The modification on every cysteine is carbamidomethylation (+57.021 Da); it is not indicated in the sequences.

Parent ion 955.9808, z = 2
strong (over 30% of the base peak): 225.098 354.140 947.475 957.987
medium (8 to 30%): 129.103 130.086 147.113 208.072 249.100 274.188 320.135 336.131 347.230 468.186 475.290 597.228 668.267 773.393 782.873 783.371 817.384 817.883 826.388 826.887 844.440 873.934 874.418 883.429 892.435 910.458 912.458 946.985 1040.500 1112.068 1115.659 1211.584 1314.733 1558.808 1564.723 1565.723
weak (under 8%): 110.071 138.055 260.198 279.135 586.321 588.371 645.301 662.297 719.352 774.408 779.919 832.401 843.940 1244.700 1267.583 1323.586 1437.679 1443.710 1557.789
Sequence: SHENEAEALRGEIQSLK [0.99]
Elemental formula: C79H131N25O30 | Taxon: Mus musculus | Measured neutral mass: 1909.947 Da | Order not fixed by the main ion series: E7-E12
Interpreted peaks: 225.098 is b2, 947.475 is p-NH3++, 354.140 is b3, 826.887 is b15++ iso1, 347.230 is y3, 597.228 is b5, 817.883 is b15-NH3++, 147.113 is y1, 874.418 is b16-NH3++, 129.103 is y1-H2O, 826.388 is b15++, 475.290 is y4, 1314.733 is y12, 668.267 is b6, 130.086 is y1-NH3, 912.458 is y16++, 817.384 is b15-H2O++, 468.186 is b4, 1565.723 is b14 iso1, 782.873 is b14++, 336.131 is b3-H2O, 946.985 is p-H2O++, 1564.723 is b14, 873.934 is b16-H2O++, 843.940 is y15++, 260.198 is y2, 1323.586 is b12, 588.371 is y5, 662.297 is b12++, 110.071 is immonium H

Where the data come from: The sample was prepared from Mus musculus. Proteins were cut into peptides with trypsin. The spectra were recorded on Q Exactive HF.